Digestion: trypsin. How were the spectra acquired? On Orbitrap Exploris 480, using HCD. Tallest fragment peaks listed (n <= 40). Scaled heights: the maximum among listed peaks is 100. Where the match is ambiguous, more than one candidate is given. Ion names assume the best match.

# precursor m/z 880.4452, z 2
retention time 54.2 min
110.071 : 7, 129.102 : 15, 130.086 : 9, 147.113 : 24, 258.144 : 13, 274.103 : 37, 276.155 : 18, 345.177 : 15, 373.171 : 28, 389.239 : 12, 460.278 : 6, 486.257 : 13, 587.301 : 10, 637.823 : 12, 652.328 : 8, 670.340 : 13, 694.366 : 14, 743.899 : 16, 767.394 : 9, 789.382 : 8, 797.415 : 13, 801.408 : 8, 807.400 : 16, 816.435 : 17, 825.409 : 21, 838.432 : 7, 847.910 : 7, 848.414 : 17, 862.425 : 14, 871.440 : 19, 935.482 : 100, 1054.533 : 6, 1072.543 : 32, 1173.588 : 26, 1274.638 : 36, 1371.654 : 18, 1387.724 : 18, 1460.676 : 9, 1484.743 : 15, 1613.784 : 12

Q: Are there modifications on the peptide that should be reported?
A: None to report.

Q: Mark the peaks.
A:
- 147.113: y1
- 276.155: y2
- 389.239: y3
- 460.278: y4
- 767.394: y7
- 838.432: y8
- 935.482: y9
- 1072.543: y10
- 1173.588: y11
- 1274.638: y12
- 637.823: y12++
- 1387.724: y13
- 694.366: y13++
- 743.899: y14++
- 801.408: y15++
- 274.103: b3
- 373.171: b4
- 486.257: b5
- 587.301: b6
- 825.409: b8
- 1371.654: b14
- 1484.743: b15
- 1613.784: b16
- 807.400: b16++
- 129.102: y1-H2O
- 130.086: y1-NH3
- 258.144: y2-H2O
- 1054.533: y10-H2O
- 670.340: b7-H2O
- 345.177: a4
- 797.415: a8
- 871.440: p-H2O++
- 110.071: imm H

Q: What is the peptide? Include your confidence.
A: SADVLTTHPAGSYALEK (99%)

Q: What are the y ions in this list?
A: y1, y2, y3, y4, y7, y8, y9, y10, y11, y12, y13, y14 and y15.

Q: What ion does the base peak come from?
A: Peak m/z 935.482 -> y9: the last 9 residues (PAGSYALEK), charge 1+.

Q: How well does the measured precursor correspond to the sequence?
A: -1.7 ppm, based on a calculated m/z of 880.4467.

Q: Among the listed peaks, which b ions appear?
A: b3, b4, b5, b6, b8, b14, b15 and b16.